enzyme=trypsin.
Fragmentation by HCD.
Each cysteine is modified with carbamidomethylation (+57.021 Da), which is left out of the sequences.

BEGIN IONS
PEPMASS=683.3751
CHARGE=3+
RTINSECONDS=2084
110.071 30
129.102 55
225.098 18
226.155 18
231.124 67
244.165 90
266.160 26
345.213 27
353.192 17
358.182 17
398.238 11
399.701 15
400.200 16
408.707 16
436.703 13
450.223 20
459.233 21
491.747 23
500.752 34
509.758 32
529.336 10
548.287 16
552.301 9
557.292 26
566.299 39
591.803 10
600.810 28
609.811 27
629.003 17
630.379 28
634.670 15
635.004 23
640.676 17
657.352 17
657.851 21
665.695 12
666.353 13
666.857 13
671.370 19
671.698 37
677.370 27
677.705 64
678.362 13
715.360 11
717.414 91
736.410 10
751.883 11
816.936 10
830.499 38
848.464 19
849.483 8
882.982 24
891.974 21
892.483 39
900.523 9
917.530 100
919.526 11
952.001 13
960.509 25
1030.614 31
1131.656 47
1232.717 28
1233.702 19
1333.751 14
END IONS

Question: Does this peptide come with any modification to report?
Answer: No, there is none to report.

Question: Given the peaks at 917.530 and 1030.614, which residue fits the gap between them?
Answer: The observed gap, 113.084, agrees with the residue mass of leucine or isoleucine (L/I), 113.084.

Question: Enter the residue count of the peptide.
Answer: It contains 19 residues.

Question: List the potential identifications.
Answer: KHSPQHTTTLSLSTLATPK
Estimated probability: 99%
Close rivals: none close

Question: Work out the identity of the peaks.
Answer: 110.071 -> Imm-H, 129.102 -> y1-H2O, 225.098 -> int HS, 226.155 -> y2-H2O, 244.165 -> y2, 266.160 -> b2, 345.213 -> y3, 353.192 -> b3, 358.182 -> b6^2+, 398.238 -> y4-H2O, 399.701 -> b7-H2O^2+, 400.200 -> b7-NH3^2+, 408.707 -> b7^2+, 450.223 -> b8-H2O^2+, 459.233 -> b8^2+, 500.752 -> b9-H2O^2+, 509.758 -> b9^2+, 529.336 -> y5, 557.292 -> b10-H2O^2+, 566.299 -> b10^2+, 600.810 -> b11-H2O^2+, 609.811 -> b11^2+, 630.379 -> y6, 640.676 -> y18^3+, 657.352 -> b12-H2O^2+, 657.851 -> b12-NH3^2+, 666.353 -> b12^2+, 666.857 -> b12^2+ 13C, 677.370 -> p-H2O^3+, 677.705 -> p-NH3^3+, 715.360 -> b6, 717.414 -> y7, 751.883 -> b14-NH3^2+, 816.936 -> b15^2+, 830.499 -> y8, 848.464 -> y16^2+, 882.982 -> y17-H2O^2+, 891.974 -> y17^2+, 892.483 -> y17^2+ 13C, 917.530 -> y9, 952.001 -> y18-NH3^2+, 960.509 -> y18^2+, 1030.614 -> y10, 1131.656 -> y11, 1232.717 -> y12, 1333.751 -> y13